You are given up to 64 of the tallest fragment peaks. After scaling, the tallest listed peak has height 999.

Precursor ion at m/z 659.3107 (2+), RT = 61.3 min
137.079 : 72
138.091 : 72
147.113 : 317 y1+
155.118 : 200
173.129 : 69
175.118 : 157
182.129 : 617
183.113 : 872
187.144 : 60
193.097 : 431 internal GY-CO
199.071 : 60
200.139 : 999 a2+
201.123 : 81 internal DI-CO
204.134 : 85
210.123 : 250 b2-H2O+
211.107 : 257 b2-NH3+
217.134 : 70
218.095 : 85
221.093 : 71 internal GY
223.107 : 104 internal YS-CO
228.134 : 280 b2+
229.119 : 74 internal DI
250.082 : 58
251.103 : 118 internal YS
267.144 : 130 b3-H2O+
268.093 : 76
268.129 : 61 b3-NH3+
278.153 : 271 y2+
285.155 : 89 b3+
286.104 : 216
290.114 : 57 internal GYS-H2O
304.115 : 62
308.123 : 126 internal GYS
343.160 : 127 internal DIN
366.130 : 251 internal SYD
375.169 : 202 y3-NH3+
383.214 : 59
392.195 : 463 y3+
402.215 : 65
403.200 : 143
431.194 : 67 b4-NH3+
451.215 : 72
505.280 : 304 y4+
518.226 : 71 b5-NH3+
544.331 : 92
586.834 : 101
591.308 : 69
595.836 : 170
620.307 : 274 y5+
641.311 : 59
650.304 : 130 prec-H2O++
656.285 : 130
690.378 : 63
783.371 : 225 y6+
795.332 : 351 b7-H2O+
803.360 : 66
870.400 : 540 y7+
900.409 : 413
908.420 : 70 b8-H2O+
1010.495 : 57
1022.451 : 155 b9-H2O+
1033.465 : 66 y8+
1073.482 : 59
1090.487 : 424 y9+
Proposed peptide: QVGYSYDINMK
Estimated probability: 99%
Elemental formula: C58H88N14O19S | Calculated mass: 1316.6071 Da | Bond coverage: 9 of 10 | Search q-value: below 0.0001 | Species: Cupriavidus metallidurans | Residues the ladder does not order: Q1-V2

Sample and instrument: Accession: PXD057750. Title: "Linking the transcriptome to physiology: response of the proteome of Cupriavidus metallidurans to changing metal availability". Biological source: Cupriavidus metallidurans CH34. Sample details: medium: Tris-buffered mineral salt medium with sodium gluconate. Protease for the digest: trypsin. Fragmentation: HCD; instrument: Orbitrap Exploris 480.